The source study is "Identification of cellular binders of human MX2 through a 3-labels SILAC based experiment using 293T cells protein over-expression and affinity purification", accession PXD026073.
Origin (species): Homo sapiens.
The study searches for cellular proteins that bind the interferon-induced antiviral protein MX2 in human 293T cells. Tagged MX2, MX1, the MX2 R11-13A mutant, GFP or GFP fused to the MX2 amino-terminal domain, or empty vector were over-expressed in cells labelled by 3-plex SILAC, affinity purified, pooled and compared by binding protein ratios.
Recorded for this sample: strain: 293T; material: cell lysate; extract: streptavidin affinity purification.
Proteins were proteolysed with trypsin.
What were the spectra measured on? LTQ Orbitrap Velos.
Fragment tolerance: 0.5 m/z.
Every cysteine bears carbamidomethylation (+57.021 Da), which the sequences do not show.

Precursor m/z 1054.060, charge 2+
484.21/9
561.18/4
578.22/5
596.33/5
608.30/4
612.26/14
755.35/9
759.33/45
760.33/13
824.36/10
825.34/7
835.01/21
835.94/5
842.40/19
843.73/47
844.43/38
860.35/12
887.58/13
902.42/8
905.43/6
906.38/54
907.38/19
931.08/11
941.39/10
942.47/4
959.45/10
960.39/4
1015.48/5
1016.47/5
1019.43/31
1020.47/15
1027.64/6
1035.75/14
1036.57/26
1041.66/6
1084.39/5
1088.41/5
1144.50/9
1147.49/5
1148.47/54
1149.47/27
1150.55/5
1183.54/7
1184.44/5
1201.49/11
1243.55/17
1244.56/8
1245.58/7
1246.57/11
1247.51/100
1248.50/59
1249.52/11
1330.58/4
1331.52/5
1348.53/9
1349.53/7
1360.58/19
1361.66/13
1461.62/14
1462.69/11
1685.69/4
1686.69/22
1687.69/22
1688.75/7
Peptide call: FVSSPQTIVELFFQEVAR[Label:13C(6)15N(4)] (prob. 99%)
Modified residues: a heavy SILAC label on R18
Chemical formula: C92[13C]6H149N19[15N]4O28
Matched intensity: 73%
Bond coverage: 12 of 17
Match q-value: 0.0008
Organism: Homo sapiens
Stretches of unproven order: F1-V2, P5-Q6, E15-R18
Fragment matches:
m/z 484.21: y(4)
m/z 612.26: y(5)
m/z 759.33: y(6)
m/z 906.38: y(7)
m/z 1019.43: y(8)
m/z 1148.47: y(9)
m/z 1247.51: y(10)
m/z 1360.58: y(11)
m/z 1461.62: y(12)
m/z 1686.69: y(14)
m/z 843.73: y(14)^2
m/z 887.58: y(15)^2
m/z 931.08: y(16)^2
m/z 860.35: b(8)
m/z 959.45: b(9)
m/z 1088.41: b(10)
m/z 1201.49: b(11)
m/z 1348.53: b(12)
m/z 835.01: y(14)-H2O^2
m/z 842.40: b(8)-H2O
m/z 941.39: b(9)-H2O
m/z 1183.54: b(11)-H2O
m/z 1330.58: b(12)-H2O
m/z 1331.52: b(12)-NH3
m/z 760.33: y(6) M+1
m/z 907.38: y(7) M+1
m/z 960.39: b(9) M+1
m/z 1020.47: y(8) M+1
m/z 1149.47: y(9) M+1
m/z 1248.50: y(10) M+1
m/z 1349.53: b(12) M+1
m/z 1361.66: y(11) M+1
m/z 1462.69: y(12) M+1
m/z 1687.69: y(14) M+1